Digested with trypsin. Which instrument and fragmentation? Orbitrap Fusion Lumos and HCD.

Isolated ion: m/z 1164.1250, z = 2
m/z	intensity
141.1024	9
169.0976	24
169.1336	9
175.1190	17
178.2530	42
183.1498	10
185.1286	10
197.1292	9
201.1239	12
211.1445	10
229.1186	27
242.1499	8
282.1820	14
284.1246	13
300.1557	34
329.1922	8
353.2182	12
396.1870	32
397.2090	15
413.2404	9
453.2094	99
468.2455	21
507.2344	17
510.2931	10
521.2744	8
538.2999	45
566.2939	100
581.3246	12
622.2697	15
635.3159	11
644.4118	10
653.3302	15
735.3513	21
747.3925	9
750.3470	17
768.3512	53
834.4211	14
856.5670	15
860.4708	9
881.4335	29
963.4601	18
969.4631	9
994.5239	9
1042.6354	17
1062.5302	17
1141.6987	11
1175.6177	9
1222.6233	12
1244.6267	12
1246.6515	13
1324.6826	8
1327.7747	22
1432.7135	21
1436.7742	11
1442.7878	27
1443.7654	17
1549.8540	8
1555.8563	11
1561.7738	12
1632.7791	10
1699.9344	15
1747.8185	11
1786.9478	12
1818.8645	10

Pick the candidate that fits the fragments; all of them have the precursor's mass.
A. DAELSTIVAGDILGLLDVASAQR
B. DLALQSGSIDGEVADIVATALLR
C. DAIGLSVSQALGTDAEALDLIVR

B: DLALQSGSIDGEVADIVATALLR. Per candidate, the matched b and y ions number 1 for A, 13 for B and 2 for C.

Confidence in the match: 0.99
Assigned peaks: 175.1190: y1 | 644.4118: y6 | 856.5670: y8 | 1042.6354: y10 | 1141.6987: y11 | 1327.7747: y13 | 1442.7878: y14 | 1555.8563: y15 | 1699.9344: y17 | 1786.9478: y18 | 229.1186: b2 | 300.1557: b3 | 413.2404: b4 | 201.1239: a2